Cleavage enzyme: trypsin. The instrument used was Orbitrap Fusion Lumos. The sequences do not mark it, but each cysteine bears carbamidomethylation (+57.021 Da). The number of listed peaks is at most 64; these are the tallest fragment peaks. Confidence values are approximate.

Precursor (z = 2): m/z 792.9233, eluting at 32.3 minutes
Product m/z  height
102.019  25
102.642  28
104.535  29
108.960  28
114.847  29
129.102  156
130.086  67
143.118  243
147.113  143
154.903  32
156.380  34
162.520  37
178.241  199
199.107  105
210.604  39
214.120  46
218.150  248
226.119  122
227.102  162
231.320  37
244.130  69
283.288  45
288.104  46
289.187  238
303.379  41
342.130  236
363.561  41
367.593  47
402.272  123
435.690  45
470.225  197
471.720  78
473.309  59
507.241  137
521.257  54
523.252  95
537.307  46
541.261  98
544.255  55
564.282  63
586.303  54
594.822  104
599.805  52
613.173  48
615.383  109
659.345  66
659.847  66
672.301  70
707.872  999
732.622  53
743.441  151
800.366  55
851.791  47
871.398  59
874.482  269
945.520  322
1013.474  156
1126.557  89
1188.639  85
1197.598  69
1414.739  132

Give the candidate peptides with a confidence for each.
GIPEDKAMQAAAIAAK 99%

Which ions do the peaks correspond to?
{"y1 +K": 147.113, "y2 +A": 218.150, "y3 +A": 289.187, "y4 +I": 402.272, "y5 +A": 473.309, "y7 +AA": 615.383, "y8 +Q": 743.441, "y9 +M": 874.482, "y10 +A": 945.520, "y11++ +K": 537.307, "y12 +D": 1188.639, "y12++": 594.822, "y13++ +E": 659.345, "y14 +P": 1414.739, "y14++": 707.872, "b10++": 521.257, "y1-H2O": 129.102, "y1-NH3": 130.086, "a2": 143.118, "internal-PE-CO": 199.107, "internal-AAA": 214.120, "internal-PE": 227.102, "internal-DK": 244.130, "internal-PED": 342.130, "internal-PEDK": 470.225, "internal-PEDKA": 541.261, "internal-PEDKAM": 672.301, "y13++ M+1": 659.847}

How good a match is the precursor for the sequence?
The calculated m/z is 792.9243, so the error is -1.3 ppm.

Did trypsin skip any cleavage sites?
Cleavage was missed after K6, for a total of 1.

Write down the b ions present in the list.
b10.